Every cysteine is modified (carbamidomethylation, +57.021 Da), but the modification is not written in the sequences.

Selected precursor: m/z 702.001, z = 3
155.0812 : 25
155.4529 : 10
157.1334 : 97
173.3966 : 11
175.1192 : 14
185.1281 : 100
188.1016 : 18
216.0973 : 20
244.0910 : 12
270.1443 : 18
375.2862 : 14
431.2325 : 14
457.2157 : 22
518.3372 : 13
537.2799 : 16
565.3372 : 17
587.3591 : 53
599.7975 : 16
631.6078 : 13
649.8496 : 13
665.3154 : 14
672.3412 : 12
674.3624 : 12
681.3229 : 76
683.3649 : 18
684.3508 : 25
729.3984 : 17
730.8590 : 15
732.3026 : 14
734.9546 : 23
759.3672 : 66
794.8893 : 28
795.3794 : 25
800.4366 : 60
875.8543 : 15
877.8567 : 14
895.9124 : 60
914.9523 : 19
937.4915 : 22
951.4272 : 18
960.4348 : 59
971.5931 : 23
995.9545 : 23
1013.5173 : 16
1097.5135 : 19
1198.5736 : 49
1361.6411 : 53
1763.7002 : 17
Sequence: IAESDAGVYTCHAANLAGQR [0.99]
Modifications: only the fixed ones
Calculated monoisotopic mass: 2102.9804 Da
Explained intensity: 62%
Backbone bonds with an ion: 14 of 19
Source protein: Inactive tyrosine-protein kinase 7 (PTK7, Q13308)
Protein positions: 381-400
Protein's organism: Homo sapiens
Order not shown by the fragments: S4-D5, A14-L16, A17-Q19
Peak identities: y(1) 175.12 | y(4) 431.23 | y(7) 729.40 | y(8) 800.44 | y(9) 937.49 | y(10) 1097.51 | y(11) 1198.57 | y(11)^2 599.80 | y(12) 1361.64 | y(12)^2 681.32 | y(13)^2 730.86 | y(14)^2 759.37 | y(15)^2 794.89 | y(17)^2 895.91 | y(18)^2 960.43 | y(19)^2 995.95 | b(2) 185.13 | y(18)-18^2 951.43 | a(2) 157.13 | int. DAG 244.09

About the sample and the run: The sample was prepared from Homo sapiens. Sample conditions: run type: fraction series; material: primary fibroblasts, quiescent; genotype: mixed 1:1: Atg5 knockout and wild type with vector; method: SILAC 13C6 Arg/Lys heavy (wild type) vs light (Atg5-/-), high-pH fractionation, Q Exactive; silac mix: heavy wild type plus vector, light Atg5-/-; fraction: fraction 4. For these spectra the fragmentation method was HCD.